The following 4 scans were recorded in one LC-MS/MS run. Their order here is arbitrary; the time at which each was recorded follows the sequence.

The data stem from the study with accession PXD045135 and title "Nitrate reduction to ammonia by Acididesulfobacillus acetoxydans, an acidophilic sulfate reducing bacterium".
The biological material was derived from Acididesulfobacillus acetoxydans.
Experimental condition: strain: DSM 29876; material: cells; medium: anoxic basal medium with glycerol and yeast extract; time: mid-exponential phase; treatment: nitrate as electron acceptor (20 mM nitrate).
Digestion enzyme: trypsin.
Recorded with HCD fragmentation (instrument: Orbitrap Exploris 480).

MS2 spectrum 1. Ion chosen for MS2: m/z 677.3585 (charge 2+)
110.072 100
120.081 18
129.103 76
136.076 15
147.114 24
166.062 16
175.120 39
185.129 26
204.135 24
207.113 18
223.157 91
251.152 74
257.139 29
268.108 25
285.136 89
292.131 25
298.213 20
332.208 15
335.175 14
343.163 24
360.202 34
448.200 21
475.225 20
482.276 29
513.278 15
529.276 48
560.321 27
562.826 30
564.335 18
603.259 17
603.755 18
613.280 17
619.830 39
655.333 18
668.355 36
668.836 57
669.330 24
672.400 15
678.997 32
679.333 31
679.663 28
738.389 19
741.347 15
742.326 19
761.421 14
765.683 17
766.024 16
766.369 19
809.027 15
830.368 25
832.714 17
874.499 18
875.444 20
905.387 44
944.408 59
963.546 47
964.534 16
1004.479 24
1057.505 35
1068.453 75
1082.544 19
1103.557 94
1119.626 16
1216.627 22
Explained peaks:
110.07 immonium H
1103.56 y9
223.16 a2
251.15 b2
668.84 parent-NH3²⁺
175.12 y1
668.36 parent-H2O²⁺
360.20 y3
343.16 internal-LN[Deamidated]N
1004.48 y8
1216.63 y10
475.23 y4
875.44 y7
332.21 b3-H2O
Call: HIVETWLN[Deamidated]NAR, probable, 90%
Recorded at 20.4 min

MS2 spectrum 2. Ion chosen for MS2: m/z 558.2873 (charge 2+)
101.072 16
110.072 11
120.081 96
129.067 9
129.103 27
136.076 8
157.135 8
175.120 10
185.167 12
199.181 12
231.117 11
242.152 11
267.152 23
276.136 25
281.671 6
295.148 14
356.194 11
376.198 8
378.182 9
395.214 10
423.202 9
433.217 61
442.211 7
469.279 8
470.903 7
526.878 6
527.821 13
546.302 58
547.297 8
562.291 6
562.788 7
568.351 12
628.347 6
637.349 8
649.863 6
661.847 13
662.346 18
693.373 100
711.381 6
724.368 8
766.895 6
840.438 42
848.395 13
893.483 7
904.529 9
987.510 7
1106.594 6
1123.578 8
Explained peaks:
693.37 y7
120.08 immonium F
433.22 y5
546.30 y6
840.44 y8
276.14 b3
267.15 internal-FF-CO
101.07 a2
295.15 internal-FF
175.12 y1
423.20 b4
129.07 b2
376.20 y4
987.51 y9
Call: GAFFFLGGGSR, secure, 99%
Recorded at 34.6 min

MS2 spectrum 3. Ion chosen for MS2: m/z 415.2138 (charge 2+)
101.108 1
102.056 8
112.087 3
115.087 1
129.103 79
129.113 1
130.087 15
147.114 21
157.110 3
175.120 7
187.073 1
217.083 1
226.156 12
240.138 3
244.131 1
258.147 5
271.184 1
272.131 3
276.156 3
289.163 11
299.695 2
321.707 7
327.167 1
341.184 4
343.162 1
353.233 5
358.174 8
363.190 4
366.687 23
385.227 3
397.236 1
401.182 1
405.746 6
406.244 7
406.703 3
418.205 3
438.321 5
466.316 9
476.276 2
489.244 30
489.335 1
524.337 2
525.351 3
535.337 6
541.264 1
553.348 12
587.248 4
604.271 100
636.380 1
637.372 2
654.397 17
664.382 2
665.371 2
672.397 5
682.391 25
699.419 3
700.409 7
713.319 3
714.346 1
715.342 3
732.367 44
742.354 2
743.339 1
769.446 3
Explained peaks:
604.27 y5
732.37 y6
489.24 y4
366.69 y6²⁺
226.16 b2
289.16 y2
358.17 y6-NH3²⁺
102.06 immonium E
175.12 y1
341.18 b3
587.25 y5-NH3
157.11 y1-H2O
418.21 y3
112.09 immonium R-NH3
406.70 parent-NH3²⁺
715.34 y6-NH3
187.07 internal-DA
101.11 immonium K
129.11 immonium R
244.13 internal-KD
401.18 y3-NH3
541.26 b5
Call: PKDAENR, secure, 99%
Recorded at 5.6 min

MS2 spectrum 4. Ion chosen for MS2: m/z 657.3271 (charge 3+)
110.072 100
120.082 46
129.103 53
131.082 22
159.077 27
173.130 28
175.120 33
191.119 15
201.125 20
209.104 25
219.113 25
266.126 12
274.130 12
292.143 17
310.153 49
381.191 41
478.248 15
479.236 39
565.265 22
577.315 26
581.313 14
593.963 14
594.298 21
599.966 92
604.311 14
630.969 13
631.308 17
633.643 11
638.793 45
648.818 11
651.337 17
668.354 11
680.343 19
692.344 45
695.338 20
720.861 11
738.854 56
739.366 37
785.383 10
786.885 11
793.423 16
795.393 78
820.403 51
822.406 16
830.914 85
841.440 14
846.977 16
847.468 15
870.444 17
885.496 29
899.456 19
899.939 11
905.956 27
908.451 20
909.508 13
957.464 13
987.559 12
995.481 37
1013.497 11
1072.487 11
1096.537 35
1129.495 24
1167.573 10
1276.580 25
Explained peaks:
110.07 immonium H
599.97 y16³⁺
830.91 y15²⁺
795.39 y14²⁺
738.85 y13²⁺
820.40 y7
310.15 b3
120.08 immonium F
692.34 y6
638.79 y11²⁺
381.19 b4
479.24 y8²⁺
175.12 y1
173.13 internal-LS-CO
577.32 y5
1276.58 y11
209.10 internal-HA
565.27 y10²⁺
201.13 internal-LS
695.34 y12²⁺
631.31 b12-NH3²⁺
292.14 b3-H2O
822.41 y15-NH3²⁺
478.25 y4
581.31 b6
957.46 y8
266.13 internal-HQ
786.89 y14-NH3²⁺
1072.49 y9
Call: ATHALSIFGDHQDVMATR, secure, 99%
Recorded at 26.7 min